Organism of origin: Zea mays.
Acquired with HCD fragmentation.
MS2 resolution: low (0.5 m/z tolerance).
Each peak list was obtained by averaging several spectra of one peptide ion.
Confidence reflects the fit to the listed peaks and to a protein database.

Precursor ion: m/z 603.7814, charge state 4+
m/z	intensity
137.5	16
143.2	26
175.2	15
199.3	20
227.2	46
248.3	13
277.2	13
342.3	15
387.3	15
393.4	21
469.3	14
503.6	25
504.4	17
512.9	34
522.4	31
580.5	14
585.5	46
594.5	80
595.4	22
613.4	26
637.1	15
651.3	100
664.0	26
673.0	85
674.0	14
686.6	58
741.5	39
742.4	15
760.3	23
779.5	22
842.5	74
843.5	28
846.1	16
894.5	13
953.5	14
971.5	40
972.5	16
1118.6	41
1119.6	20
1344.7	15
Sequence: RVMDNSPHSYLAFDGAEEFAR (prob. 99%)
PTMs: none; Monoisotopic mass: 2411.0964 Da; Matched intensity: 43%; Bond coverage: 11 of 20; Order not fixed by the main ion series: R1-M3, D4-H8, L11-A12, A16-E17, F19-A20
Fragment annotation: 175.2 [y1], 387.3 [b3], 393.4 [y3], 469.3 [b8^2], 512.9 [b9^2], 522.4 [y4], 585.5 [b10-18^2], 594.5 [b10^2], 613.4 [y11^2], 651.3 [y5 or b11^2], 686.6 [b12^2], 760.3 [b13^2], 779.5 [y7], 846.1 [b15^2], 894.5 [y8]